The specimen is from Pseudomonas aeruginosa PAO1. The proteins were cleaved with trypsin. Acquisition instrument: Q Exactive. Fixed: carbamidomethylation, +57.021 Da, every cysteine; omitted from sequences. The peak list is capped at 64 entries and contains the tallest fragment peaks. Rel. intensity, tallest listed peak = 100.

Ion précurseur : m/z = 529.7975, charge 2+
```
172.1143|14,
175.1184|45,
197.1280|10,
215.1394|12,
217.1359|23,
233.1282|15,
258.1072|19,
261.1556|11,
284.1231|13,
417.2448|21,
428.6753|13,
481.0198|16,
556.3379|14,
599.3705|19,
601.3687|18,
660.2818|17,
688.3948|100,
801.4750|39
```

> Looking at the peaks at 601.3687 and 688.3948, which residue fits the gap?
The gap amounts to 87.0261; the matching residue is serine (S) at residue mass 87.0320.

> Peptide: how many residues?
The peptide is 10 residues long.

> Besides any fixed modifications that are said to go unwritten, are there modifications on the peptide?
No modification to report.

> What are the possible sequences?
{"GAELSALIER": "99%"}

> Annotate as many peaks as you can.
175.1184 = y1 | 258.1072 = b3 | 417.2448 = y3 | 601.3687 = y5 | 688.3948 = y6 | 801.4750 = y7

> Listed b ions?
b3.

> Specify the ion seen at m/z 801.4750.
The peak at m/z 801.4750 belongs to y7, i.e. the last 7 residues (LSALIER), charge 1+.

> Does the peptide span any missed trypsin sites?
It has none.

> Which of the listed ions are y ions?
y1, y3, y5, y6 and y7.